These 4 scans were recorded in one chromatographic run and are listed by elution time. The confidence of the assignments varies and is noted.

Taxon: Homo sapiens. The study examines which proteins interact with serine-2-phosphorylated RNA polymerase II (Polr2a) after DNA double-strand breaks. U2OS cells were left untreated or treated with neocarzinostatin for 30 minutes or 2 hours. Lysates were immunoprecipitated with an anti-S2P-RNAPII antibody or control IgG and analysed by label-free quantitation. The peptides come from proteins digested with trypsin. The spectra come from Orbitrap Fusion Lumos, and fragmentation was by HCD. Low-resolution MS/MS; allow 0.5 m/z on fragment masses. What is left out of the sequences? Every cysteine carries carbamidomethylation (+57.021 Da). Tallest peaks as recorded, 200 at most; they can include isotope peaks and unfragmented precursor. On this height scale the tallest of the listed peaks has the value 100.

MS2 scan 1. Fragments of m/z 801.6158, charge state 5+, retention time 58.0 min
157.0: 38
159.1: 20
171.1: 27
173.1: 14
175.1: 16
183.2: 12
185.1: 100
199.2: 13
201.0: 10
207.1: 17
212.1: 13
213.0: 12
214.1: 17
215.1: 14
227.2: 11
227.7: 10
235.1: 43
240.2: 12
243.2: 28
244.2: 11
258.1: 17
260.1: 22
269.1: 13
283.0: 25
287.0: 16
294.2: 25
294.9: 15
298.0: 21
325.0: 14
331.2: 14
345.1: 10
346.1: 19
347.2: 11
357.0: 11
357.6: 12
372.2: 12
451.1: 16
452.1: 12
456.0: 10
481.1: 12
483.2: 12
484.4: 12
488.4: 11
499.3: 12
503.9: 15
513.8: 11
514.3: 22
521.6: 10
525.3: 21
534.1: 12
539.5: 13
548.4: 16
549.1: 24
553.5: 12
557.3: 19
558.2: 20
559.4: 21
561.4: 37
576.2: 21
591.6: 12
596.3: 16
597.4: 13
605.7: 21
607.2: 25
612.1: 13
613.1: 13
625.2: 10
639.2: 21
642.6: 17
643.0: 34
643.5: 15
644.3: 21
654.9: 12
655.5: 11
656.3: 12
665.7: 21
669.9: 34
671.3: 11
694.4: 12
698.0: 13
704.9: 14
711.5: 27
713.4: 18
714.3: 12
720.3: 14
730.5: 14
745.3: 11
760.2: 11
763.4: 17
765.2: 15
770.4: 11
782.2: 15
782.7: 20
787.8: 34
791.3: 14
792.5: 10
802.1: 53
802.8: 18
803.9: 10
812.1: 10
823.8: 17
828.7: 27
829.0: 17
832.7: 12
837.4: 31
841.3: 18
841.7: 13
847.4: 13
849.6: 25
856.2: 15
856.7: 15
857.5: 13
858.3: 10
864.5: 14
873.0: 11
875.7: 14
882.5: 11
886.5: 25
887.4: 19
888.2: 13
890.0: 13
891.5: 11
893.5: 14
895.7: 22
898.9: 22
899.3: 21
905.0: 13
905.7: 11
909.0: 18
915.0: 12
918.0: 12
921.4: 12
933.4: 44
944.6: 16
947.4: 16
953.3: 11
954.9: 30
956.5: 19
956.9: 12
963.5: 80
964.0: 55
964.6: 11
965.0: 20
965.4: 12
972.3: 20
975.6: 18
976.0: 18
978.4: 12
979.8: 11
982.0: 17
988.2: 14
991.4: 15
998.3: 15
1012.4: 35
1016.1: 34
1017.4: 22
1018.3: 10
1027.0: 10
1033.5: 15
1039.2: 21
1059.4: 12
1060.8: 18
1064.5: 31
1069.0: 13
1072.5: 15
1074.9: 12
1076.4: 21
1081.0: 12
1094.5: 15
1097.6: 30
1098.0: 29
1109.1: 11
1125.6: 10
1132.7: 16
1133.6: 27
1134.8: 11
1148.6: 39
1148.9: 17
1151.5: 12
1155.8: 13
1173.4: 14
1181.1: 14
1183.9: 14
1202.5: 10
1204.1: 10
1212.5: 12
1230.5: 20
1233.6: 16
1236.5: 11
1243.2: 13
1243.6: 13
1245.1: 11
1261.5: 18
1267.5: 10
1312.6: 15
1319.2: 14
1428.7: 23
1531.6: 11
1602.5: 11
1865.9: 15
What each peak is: -
Match: none found

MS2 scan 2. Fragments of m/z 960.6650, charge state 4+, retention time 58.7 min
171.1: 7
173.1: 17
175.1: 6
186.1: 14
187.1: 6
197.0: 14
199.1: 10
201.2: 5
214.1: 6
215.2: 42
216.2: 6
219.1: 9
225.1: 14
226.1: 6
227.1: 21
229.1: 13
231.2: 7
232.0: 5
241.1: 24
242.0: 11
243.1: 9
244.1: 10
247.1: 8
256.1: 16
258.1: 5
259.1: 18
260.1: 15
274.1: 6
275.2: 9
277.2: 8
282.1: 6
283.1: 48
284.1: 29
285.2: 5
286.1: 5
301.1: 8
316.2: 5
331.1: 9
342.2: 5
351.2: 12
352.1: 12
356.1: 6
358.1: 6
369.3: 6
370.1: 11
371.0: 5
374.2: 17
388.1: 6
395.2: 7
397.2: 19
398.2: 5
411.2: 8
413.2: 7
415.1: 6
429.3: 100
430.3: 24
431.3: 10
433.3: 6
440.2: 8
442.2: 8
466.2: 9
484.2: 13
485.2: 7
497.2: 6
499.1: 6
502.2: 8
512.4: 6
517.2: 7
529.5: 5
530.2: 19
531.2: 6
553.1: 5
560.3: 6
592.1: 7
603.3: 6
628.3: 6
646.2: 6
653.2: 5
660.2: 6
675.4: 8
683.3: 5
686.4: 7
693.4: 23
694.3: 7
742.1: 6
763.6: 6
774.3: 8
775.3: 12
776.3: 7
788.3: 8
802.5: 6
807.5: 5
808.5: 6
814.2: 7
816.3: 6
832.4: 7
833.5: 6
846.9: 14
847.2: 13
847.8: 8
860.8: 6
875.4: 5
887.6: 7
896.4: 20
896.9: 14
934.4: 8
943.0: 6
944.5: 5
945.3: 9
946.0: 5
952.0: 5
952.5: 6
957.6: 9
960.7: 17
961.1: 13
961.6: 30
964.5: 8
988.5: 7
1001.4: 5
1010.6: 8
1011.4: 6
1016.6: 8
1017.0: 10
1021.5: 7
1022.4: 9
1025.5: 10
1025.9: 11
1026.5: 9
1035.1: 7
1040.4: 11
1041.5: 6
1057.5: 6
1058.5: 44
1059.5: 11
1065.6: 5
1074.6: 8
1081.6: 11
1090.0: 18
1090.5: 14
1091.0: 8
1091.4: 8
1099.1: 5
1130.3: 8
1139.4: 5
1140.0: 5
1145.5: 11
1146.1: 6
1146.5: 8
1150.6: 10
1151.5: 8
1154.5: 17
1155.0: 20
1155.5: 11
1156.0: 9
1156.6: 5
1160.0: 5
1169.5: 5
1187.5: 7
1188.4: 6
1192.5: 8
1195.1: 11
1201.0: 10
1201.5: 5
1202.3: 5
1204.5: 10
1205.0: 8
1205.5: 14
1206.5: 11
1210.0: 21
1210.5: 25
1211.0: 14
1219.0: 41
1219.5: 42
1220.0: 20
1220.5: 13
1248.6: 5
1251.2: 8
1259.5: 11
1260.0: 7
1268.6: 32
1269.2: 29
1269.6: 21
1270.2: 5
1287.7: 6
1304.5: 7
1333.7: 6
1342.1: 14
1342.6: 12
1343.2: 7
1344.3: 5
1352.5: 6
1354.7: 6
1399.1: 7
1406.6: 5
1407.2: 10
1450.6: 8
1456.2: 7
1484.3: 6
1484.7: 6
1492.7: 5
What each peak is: -
Match: unassigned

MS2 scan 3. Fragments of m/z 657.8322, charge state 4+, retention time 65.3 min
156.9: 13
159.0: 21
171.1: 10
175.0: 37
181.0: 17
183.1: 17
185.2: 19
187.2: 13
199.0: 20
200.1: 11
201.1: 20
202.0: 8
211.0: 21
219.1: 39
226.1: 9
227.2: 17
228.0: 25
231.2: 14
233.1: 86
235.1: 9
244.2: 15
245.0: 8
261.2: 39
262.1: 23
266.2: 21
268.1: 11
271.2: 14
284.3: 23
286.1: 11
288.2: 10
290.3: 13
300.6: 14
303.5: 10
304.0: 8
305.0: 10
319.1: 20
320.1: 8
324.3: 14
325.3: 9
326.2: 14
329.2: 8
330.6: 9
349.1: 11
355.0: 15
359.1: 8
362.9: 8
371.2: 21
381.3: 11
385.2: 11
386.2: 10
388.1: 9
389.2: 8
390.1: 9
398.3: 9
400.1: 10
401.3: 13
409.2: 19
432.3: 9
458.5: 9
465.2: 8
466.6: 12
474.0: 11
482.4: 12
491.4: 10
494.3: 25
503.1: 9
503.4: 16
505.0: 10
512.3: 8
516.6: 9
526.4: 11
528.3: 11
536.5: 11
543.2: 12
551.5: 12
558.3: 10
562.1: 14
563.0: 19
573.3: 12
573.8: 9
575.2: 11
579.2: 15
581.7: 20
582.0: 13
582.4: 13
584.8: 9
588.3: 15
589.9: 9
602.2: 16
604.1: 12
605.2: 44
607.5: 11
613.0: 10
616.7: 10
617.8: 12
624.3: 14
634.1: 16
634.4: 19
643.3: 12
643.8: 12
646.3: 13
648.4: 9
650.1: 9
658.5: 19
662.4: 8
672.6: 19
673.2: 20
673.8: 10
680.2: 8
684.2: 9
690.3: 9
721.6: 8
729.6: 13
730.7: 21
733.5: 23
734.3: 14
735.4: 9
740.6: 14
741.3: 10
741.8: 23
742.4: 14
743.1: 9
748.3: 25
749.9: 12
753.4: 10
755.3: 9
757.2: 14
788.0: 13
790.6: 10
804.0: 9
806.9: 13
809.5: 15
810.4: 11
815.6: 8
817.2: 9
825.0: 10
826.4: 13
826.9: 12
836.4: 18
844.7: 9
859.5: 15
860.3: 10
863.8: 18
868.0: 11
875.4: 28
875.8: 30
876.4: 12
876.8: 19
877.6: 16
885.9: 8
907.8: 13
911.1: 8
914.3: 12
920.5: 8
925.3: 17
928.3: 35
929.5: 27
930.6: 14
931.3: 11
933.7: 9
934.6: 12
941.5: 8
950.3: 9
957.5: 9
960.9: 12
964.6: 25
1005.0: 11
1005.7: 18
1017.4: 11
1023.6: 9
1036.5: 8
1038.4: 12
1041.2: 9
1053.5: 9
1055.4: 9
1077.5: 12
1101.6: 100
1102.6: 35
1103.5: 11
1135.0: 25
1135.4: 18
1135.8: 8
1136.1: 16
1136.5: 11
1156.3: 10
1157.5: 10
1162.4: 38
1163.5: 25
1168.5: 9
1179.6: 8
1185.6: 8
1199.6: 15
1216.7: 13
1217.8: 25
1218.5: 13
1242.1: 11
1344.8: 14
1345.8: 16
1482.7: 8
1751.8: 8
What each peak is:
y1 175.0
y2 288.2
y4 503.4
y5 634.4
y7 875.4
y9 1101.6
y10 1216.7
y11 1344.8
y14(2+) 826.4
y18(2+) 1077.5
b2 261.2
b16(2+) 941.5
b20-H2O(2+) 1162.4
a2 233.1
immonium W 159.0
y9 M+1 1102.6
Match: IFVN[+0.9840]GCWVGIHKDPEQLMNTLR (95%)
Mods: deamidation on N4
Formula: C117H182N32O33S2
Explained intensity: 17%
Cleavages seen: 12 of 21
Residues whose order the peaks leave open: I1-F2, V3-N4, G5-V8, G9-H11, P14-E15, N19-T20

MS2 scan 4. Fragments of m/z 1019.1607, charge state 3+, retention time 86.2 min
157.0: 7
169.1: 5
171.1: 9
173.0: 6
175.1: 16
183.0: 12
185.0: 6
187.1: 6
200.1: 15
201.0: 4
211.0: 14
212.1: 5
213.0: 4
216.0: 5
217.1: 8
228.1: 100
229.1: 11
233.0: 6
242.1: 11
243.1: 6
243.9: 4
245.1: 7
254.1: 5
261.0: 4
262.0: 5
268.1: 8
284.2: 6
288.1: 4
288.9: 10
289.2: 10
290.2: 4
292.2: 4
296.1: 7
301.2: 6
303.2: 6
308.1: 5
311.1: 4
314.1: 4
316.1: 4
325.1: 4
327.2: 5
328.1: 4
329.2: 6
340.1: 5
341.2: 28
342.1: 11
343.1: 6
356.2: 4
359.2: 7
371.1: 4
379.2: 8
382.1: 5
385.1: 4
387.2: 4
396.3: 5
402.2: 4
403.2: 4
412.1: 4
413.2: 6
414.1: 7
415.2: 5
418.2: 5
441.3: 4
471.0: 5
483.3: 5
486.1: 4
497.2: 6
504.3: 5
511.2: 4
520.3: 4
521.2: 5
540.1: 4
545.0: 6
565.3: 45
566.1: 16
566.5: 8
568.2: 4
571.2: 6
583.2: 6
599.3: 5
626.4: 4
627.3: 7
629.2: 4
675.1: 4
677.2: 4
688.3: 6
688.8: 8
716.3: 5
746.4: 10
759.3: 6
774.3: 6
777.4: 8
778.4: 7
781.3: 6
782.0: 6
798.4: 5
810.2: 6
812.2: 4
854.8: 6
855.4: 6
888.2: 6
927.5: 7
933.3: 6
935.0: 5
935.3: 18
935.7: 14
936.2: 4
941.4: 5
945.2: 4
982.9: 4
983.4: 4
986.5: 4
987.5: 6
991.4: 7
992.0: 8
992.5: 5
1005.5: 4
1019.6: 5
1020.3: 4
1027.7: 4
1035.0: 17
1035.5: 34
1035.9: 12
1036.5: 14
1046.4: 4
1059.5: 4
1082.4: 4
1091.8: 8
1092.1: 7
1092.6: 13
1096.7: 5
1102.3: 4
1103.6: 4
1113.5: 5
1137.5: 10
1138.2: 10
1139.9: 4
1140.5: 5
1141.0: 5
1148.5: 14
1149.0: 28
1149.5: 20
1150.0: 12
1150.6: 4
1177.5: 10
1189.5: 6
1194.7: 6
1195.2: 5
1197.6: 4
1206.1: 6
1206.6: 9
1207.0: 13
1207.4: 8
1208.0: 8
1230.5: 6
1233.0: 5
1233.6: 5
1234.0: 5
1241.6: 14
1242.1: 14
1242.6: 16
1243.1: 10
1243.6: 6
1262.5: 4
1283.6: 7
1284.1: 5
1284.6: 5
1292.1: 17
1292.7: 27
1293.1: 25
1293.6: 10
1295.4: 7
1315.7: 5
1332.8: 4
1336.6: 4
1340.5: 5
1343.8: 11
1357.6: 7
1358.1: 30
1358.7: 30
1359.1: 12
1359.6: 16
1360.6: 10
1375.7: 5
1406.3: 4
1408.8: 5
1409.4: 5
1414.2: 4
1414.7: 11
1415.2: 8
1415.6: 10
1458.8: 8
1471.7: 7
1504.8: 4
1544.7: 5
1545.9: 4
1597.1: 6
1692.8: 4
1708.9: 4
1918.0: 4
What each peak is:
y1 175.1
y2 289.2
y3 418.2
y4 565.3
y6 777.4
y9 1177.5
y11 1375.7
y13 1708.9
y14(2+) 935.3
y16(2+) 1035.5
y18(2+) 1149.0
y20(2+) 1242.1
y21(2+) 1292.1
y22(2+) 1358.1
b2 228.1
b3 341.2
b3(2+) 171.1
b9 986.5
y11-NH3 1358.7
b2-NH3 211.0
a2 200.1
y4 M+1 566.1
Match: INLMTADNLSICFWPTLMRPDFENR picked at isotope +1 (70%); else INLMTADN[+0.9840]LSICFWPTLMRPDFENR (20%); else INLMTADNLSICFWPTLMRPDFEN[+0.9840]R (5%)